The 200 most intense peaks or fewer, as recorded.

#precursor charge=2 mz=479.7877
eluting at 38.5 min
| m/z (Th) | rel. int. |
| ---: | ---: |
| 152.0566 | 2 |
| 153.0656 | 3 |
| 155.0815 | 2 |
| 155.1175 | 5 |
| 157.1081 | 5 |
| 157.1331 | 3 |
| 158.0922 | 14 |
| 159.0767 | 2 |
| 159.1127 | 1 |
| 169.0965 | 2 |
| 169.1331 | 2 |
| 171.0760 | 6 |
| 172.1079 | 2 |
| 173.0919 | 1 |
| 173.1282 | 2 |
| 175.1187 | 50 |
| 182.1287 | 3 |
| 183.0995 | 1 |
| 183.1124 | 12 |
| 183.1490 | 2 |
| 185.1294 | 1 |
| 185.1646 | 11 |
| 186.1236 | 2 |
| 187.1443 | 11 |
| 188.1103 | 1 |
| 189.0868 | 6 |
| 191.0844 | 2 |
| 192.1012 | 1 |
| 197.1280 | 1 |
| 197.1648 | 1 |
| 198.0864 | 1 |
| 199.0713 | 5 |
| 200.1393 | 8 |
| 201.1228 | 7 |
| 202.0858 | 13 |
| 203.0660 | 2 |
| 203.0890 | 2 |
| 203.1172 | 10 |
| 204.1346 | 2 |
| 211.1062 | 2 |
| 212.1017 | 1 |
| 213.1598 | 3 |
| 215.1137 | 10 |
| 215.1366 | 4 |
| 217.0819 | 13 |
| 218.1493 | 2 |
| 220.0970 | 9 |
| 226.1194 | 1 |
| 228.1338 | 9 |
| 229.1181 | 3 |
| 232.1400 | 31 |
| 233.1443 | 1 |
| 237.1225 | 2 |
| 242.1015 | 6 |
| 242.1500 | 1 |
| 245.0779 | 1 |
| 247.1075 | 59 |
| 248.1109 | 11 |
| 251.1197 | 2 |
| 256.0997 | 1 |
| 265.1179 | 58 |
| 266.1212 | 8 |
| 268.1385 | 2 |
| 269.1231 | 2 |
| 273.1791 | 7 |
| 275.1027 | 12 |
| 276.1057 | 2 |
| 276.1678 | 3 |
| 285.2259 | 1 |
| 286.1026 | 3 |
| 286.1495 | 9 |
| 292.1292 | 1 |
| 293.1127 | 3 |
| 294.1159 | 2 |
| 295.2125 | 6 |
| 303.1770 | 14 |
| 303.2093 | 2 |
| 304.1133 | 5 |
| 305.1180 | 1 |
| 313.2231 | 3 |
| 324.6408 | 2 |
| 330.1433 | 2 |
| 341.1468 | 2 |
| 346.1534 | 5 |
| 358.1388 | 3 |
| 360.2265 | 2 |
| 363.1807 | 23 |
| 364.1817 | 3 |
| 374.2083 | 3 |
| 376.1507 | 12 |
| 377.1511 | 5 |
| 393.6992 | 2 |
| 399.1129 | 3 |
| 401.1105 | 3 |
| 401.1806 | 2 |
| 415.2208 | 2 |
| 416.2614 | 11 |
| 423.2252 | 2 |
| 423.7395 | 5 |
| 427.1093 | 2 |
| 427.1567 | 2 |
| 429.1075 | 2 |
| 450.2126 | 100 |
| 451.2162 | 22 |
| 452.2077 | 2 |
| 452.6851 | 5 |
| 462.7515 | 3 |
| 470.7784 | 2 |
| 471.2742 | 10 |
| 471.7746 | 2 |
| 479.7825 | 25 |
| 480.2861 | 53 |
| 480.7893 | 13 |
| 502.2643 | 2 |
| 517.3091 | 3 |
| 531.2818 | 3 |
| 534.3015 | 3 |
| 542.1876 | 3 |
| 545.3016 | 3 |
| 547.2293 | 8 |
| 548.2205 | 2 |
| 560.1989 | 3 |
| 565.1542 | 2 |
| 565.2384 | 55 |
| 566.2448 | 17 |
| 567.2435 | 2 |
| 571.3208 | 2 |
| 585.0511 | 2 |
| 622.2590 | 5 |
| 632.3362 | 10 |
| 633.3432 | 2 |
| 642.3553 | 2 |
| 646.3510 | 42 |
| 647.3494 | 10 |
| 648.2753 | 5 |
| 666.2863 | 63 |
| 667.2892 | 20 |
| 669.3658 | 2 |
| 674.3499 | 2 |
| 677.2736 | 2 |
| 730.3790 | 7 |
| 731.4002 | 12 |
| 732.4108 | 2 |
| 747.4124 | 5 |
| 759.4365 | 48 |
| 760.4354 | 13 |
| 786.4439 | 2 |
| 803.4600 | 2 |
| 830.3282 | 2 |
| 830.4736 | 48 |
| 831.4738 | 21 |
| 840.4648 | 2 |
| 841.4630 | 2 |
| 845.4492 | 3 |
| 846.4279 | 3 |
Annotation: y_1 (175.1187), y_7 (830.4736), y_6 (759.4365), y_5 (646.3510), y_7 13C (831.4738), y_2 (303.1770), y_1-NH3 (158.0922), y_6 13C (760.4354), b_2-NH3 (183.1124), y_3 (416.2614), y_5 13C (647.3494), precursor-NH3++ (471.2742), y_2-NH3 (286.1495), b_2 (200.1393), b_3-H2O (295.2125), y_1-H2O (157.1081), y_4 (545.3016), b_3 (313.2231), b_2-H2O (182.1287), internal AITE (415.2208), precursor-H2O++ (470.7784), precursor-NH3++ 13C (471.7746), a_3 (285.2259)
Candidates, best first:
- KAITELQR [secure]
Modified residues: none | Molecular formula: C41H75N13O13 | Error: +0.1 ppm | Bond coverage: 7 of 7 | From protein: Uncharacterized protein (SPOA0123, Q5LLA3) | Location: 790-797 | Precursor neutral mass: 957.561 Da
Probably mixed in: EYTDSMGR [z=2] - y_2 (232.1400), b_2 (293.1127), y_3 (363.1807), y_4 (450.2126), y_5 (565.2384), y_6 (666.2863)

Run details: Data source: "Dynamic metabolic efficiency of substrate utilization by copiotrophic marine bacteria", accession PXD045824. Species in the dataset: Alteromonas macleodii and Ruegeria pomeroyi DSS-3. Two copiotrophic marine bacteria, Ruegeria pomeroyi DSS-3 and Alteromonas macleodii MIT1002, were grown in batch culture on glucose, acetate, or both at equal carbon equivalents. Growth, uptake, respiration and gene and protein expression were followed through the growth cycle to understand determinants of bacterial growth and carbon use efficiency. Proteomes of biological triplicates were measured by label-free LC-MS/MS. The sample: strain: DSS-3; material: cells; medium: acetate. Protease for the digest: trypsin. Tandem mass spectra were obtained on Orbitrap Fusion.